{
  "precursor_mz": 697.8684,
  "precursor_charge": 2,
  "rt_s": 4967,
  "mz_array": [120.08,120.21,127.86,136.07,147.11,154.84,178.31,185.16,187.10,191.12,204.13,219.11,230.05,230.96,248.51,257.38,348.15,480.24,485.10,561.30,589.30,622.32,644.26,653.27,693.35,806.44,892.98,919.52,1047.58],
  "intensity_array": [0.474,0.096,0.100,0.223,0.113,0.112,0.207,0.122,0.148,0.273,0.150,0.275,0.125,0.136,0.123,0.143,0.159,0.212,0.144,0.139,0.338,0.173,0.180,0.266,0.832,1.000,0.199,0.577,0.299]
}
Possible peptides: {"FAEQLIAAAFEGK": "99%"}
Modified residues: none | Error: -1.4 ppm | Intensity explained: 70% | Neutral mass: 1393.722 Da
Explained peaks:
- 120.08: imm(F)
- 147.11: y1
- 187.10: y2-17
- 191.12: a2
- 204.13: y2
- 219.11: b2
- 348.15: b3
- 480.24: y4
- 561.30: a5
- 589.30: b5
- 622.32: y6
- 693.35: y7
- 806.44: y8
- 919.52: y9
- 1047.58: y10

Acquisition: The study covers Yarrowia lipolytica and Rhodotorula toruloides. Proteolytic enzyme: trypsin. Ions fragmented via HCD.